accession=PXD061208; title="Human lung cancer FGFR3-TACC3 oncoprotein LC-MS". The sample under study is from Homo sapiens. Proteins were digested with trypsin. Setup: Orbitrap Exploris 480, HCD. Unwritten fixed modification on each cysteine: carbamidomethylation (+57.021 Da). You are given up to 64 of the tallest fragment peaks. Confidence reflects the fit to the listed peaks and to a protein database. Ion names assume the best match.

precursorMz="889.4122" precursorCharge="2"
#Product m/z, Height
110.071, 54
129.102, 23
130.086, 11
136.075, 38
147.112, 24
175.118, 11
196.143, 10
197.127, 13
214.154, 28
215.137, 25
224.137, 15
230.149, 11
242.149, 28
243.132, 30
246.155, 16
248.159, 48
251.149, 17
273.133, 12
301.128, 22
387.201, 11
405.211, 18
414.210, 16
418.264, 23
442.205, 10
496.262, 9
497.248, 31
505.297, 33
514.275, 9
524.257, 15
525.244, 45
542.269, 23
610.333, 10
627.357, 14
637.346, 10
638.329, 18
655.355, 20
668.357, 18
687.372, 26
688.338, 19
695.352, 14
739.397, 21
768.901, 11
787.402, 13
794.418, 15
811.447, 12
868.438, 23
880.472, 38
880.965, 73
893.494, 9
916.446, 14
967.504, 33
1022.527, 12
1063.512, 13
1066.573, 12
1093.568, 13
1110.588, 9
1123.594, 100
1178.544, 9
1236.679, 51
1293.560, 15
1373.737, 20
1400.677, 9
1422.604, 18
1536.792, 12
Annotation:
* 175.118 = y1 +R
* 246.155 = y2 +A
* 688.338 = y6
* 787.402 = y7 +V
* 916.446 = y8 +E
* 1063.512 = y9 +F
* 1178.544 = y10 +D
* 1293.560 = y11 +D
* 1422.604 = y12 +E
* 243.132 = b2 +EL
* 215.137 = a2
Ranked matches:
1) ELIEDDFEVNVNDAR, 90%
Modifications: none
Formula: C75H116N20O30
Error: -3.8 ppm
Organism: Homo sapiens
Measured neutral mass: 1776.810 Da
Residues the ladder does not order: E1-L2, N10-D13
Probably co-isolated: QLYHLGVVEAYSGLTK (2+), giving y1 147.112, b2 242.149, y2 248.159, b3 405.211, y4 418.264, y5 505.297, b4 542.269, b5 655.355, y6 668.357, y7 739.397, b7 811.447, y8 868.438, y9 967.504, y10 1066.573, b10 1110.588, y11 1123.594, y12 1236.679, y13 1373.737, y14 1536.792